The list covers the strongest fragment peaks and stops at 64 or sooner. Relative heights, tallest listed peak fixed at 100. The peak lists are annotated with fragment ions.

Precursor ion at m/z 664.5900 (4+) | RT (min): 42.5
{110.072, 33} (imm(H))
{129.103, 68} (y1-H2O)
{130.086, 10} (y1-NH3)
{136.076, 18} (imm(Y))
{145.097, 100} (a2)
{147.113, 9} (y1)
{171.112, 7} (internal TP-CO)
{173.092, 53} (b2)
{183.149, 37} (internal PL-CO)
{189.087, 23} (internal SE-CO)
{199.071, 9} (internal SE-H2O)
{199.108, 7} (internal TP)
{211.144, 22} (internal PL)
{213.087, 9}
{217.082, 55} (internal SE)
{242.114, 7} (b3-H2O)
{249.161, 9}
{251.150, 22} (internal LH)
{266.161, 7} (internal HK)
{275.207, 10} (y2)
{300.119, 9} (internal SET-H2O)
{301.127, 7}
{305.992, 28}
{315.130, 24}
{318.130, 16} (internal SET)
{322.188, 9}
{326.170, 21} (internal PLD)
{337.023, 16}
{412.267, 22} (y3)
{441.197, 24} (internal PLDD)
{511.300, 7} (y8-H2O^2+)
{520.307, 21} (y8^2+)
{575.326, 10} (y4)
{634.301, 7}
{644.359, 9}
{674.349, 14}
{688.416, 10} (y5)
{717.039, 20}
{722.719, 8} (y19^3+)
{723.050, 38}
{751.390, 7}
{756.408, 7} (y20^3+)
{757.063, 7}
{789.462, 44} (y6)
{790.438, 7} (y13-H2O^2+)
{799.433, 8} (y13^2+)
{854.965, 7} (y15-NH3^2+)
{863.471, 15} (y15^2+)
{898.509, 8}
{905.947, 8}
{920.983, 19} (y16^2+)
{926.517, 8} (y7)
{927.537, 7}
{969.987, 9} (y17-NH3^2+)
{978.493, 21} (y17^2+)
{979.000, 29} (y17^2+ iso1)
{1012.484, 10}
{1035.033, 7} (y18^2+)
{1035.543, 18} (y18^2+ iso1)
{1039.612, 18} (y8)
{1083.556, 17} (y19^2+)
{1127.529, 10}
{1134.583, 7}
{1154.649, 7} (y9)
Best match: TASETPLDDGASKLDDLHTLYHKK
P(correct): 0.90
Modified residues: none | Monoisotopic mass: 2654.3188 Da | Error: +4.6 ppm | Bond coverage: 17 of 23 | Source protein: Golgi-associated PDZ and coiled-coil motif-containing protein (GOPC, Q9HD26) | Location: 437-460 | Order not shown by the fragments: T1-A2, S3-E4, G10-A11, S12-D15

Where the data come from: The analysed material came from Homo sapiens. The fragmentation method was HCD.